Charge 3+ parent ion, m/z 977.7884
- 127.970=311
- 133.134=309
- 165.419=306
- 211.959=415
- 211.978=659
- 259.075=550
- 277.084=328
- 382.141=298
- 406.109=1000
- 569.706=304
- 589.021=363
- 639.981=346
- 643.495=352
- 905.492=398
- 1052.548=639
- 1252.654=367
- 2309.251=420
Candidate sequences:
#1 EM[+15.9949]M[+15.9949]FTSNQAHDQNITVFSESLTGAIK (0.60)
Neutral mass: 2930.343 Da
Fragment ions: 905.492 -> y(9), 1052.548 -> y(10), 1252.654 -> y(12), 277.084 -> b(2), 259.075 -> b(2)-H2O, 406.109 -> b(3)-H2O

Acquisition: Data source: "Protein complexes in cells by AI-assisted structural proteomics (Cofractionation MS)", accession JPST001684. The sample material stems from Bacillus subtilis subsp. subtilis str. 168. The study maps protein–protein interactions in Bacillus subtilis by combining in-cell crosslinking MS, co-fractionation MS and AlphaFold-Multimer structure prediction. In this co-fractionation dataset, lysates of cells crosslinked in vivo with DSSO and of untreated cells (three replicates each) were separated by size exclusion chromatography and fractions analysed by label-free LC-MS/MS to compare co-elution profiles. Sample details: strain: 168. The digest was prepared with trypsin. Run on Q Exactive.